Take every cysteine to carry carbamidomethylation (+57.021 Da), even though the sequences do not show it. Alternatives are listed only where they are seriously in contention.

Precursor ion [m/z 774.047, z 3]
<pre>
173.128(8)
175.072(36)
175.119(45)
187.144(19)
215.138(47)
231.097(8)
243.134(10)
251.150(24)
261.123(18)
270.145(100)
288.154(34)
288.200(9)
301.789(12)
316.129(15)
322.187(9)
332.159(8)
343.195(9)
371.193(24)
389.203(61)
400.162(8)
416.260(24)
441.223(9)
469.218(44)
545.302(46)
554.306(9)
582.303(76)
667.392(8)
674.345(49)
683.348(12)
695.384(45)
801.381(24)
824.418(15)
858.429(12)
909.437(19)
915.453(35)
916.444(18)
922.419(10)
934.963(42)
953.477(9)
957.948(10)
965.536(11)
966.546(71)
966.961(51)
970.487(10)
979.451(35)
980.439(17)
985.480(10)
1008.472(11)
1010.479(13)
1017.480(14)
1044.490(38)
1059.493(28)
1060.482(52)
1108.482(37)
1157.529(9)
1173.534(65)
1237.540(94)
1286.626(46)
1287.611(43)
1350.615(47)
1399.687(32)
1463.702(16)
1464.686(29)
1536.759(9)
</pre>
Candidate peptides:
1. SSLTPYAHLIEEGM(ox)TEEQIR | high, 99%
PTMs: oxidation on M14
Chemical formula: C99H158N26O36S
Calculated monoisotopic mass: 2319.1053 Da
Matched intensity: 60%
Backbone bonds with an ion: 14 of 19
Labelled peaks:
b(2) 175.07
y(1) 175.12
b(3)-H2O 270.15
b(3) 288.15
y(2) 288.20
internal AHL 322.19
internal PYA 332.16
b(4)-H2O 371.19
b(4) 389.20
y(3) 416.26
internal PYAH 469.22
y(4) 545.30
internal PYAHL 582.30
y(5) 674.35
internal PYAHLI 695.38
y(7)-CH4SO 858.43
y(8)-CH4SO 915.45
y(7) 922.42
y(16)-NH3++ 957.95
b(9) 970.49
y(8) 979.45
y(17)-NH3++ 1008.47
y(9)-CH4SO 1044.49
y(9) 1108.48
y(10)-CH4SO 1173.53
y(10) 1237.54
y(11)-CH4SO 1286.63
y(11) 1350.62
y(12) 1463.70
y(13)-CH4SO 1536.76

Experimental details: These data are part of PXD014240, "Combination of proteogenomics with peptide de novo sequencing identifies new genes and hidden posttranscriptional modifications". Sample organism: Sordaria macrospora. Sample details: strain: R19027 (wild type); genotype: wild type; genome: PRJNA391581; material: mycelium; time: 7 days; medium: BMM liquid medium; method: trypsin digestion, pH 8. Digestion enzyme: trypsin.